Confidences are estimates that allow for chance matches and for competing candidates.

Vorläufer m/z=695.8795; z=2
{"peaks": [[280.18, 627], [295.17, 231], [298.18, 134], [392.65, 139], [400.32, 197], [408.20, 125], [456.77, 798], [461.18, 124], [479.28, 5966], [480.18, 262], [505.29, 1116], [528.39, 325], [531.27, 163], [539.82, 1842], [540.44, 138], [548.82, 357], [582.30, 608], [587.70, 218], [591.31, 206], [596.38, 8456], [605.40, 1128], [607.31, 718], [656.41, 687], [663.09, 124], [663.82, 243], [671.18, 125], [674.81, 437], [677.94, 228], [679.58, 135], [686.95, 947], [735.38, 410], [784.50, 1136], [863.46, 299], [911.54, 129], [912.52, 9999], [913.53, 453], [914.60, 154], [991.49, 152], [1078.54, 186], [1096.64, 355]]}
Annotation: 295.17 [y2]; 479.28 [y4]; 607.31 [y5]; 735.38 [y6]; 863.46 [y8]; 400.32 [b2]; 528.39 [b3]; 656.41 [b5]; 784.50 [b6]; 912.52 [b7]; 1096.64 [b9]; 686.95 [parent-18^2+]; 480.18 [y4 isotope]; 913.53 [b7 isotope]
Top hit: (tmt)-AVQGAQQPSLY (confidence 99%)
Modifications: a TMT 6/10/11-plex tag on the N-terminus
Chemical formula: C59[13C]4H100N15[15N]O19
Calculated monoisotopic mass: 1389.7455 Da
Precursor error: -0.8 ppm
Share of listed intensity explained: 55%
Bond coverage: 6 of 10
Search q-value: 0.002
Organism: Homo sapiens

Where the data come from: Source species: Homo sapiens. Experimental condition: fraction: 17. Digestion protease: trypsin. Fragmentation by CID; spectra measured on Orbitrap Fusion Lumos. The fragment scans are low resolution (about ±0.5 m/z).